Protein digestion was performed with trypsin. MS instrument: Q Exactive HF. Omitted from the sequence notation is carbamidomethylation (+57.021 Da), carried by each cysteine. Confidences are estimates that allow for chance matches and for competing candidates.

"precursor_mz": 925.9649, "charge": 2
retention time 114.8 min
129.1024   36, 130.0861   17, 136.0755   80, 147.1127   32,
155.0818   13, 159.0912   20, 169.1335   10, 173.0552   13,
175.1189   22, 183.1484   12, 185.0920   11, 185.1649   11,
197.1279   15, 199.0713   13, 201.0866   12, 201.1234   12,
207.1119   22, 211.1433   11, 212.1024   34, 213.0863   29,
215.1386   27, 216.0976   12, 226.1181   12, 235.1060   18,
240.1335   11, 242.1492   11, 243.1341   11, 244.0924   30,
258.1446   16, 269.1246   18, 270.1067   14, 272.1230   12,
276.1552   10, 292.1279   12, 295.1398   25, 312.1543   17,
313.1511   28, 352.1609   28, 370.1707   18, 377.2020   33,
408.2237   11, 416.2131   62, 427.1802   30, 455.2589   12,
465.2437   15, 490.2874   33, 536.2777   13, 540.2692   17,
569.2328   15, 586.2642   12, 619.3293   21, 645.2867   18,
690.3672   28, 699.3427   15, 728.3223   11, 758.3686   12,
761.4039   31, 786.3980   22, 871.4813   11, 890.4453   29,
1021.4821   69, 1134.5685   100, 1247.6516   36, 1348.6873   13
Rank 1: YAGPNTIIMEAAELTEK 0.99
Mods: none
Elemental formula: C81H131N19O28S
Precursor mass error: +1.1 ppm
Intensity explained: 62%
Backbone bonds with an ion: 13 of 16
Order not shown by the fragments: Y1-A2, P4-T6
Fragment matches: y1 147.1127 | y2 276.1552 | y3 377.2020 | y4 490.2874 | y5 619.3293 | y6 690.3672 | y7 761.4039 | y8 890.4453 | y9 1021.4821 | y10 1134.5685 | y11 1247.6516 | b2 235.1060 | b3 292.1279 | y1-H2O 129.1024 | y1-NH3 130.0861 | y2-H2O 258.1446 | b6-H2O 586.2642 | b7-H2O 699.3427 | a2 207.1119 | internal-GP 155.0818 | internal-TI-H2O 197.1279 | internal-EA 201.0866 | internal-PN 212.1024 | internal-TI 215.1386 | internal-NT 216.0976 | internal-AGP 226.1181 | internal-EL 243.1341 | internal-GPN 269.1246 | internal-EAA 272.1230 | internal-PNT-H2O 295.1398 | internal-PNT 313.1511 | internal-GPNT 370.1707 | immonium Y 136.0755